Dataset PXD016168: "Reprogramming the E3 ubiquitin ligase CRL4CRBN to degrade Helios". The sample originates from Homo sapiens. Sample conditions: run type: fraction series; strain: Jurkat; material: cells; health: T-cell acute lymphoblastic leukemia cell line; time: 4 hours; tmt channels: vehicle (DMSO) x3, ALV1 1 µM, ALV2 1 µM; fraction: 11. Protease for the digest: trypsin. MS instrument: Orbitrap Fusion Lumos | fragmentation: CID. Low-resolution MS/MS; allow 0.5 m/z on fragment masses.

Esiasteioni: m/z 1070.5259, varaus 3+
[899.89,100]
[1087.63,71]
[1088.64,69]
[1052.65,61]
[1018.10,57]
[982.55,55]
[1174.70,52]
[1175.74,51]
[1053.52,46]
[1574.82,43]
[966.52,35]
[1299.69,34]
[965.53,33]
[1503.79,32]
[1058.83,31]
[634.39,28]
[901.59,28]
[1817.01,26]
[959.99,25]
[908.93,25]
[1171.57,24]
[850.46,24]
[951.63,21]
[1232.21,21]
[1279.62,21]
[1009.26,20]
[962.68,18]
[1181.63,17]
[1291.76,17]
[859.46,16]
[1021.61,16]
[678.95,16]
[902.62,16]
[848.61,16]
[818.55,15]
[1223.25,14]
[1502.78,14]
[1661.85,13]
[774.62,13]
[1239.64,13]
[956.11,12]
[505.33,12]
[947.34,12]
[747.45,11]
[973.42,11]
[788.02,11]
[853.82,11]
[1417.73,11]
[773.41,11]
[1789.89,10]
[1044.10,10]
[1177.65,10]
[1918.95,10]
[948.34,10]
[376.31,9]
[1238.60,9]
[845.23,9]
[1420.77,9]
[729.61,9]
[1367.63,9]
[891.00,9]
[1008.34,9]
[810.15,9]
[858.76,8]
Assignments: y1 at 376.31, y2 at 505.33, y3 at 634.39, y4 at 747.45, y5 at 848.61, y6 at 962.68, y8 at 1177.65, y9 at 1291.76, y10 at 1420.77, y12++ at 818.55, y13++ at 853.82, y15++ at 956.11, b6 at 951.63, b8 at 1171.57, b9 at 1299.69, b10++ at 678.95, b11 at 1503.79, b12 at 1574.82, b12++ at 788.02, b13 at 1661.85, b14 at 1789.89, b15 at 1918.95, b15++ at 959.99, b19++ at 1181.63, b20++ at 1232.21, b23++ at 1417.73, b17-H2O++ at 1058.83, b21-H2O++ at 1279.62, y19++ or b20-H2O++ at 1223.25
Sequence: [TMT6plex]-IAYMGWGYQGFASQENTNNTIEEK[TMT6plex]
Posterior probability: 99%
Modifications: a TMT 6/10/11-plex tag on the N-terminus and a TMT 6/10/11-plex tag on K24; Calculated mass: 3208.5541 Da; Error: +0.5 ppm; Matched intensity: 35%; Cleavages seen: 16 of 23; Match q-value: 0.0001; Precursor neutral mass: 3208.556 Da